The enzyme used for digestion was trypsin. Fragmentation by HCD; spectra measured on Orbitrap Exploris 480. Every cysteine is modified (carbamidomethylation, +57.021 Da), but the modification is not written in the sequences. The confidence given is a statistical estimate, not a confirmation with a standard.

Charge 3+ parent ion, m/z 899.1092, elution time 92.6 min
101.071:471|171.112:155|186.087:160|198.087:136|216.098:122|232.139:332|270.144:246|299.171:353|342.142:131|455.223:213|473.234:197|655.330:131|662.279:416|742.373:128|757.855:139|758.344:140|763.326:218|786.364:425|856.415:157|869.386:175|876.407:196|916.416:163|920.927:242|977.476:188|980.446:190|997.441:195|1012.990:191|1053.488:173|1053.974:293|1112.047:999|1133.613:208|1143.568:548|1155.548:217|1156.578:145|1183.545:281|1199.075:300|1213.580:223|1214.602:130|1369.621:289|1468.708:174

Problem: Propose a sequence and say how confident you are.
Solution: IGQSSPTAIEGSVVWSVQHEAGQDGR 99%

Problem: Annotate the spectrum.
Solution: y21(2+) at 1112.05, imm Q at 101.07, b3 at 299.17, y2 at 232.14, y23(2+) at 1199.08, y12 at 1369.62, y11 at 1183.55, internal PTA at 270.14, y17(2+) at 920.93, y22(2+) at 1155.55, b5-H2O at 455.22, b5 at 473.23, y9 at 997.44, y19(2+) at 1012.99, y18(2+) at 977.48, y8 at 869.39, y13 at 1468.71, internal GQ at 186.09, y16(2+) at 856.42, b2 at 171.11, internal QS-H2O at 198.09, b8 at 742.37, internal QS at 216.10

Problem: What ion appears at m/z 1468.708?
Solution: Identity of m/z 1468.708: y13 - the last 13 residues (VWSVQHEAGQDGR), charge 1+.

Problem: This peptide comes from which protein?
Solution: Transmembrane protein (RL3767, Q1MCS3, Rhizobium johnstonii), residues 677 to 702 (shared; other genes: 11).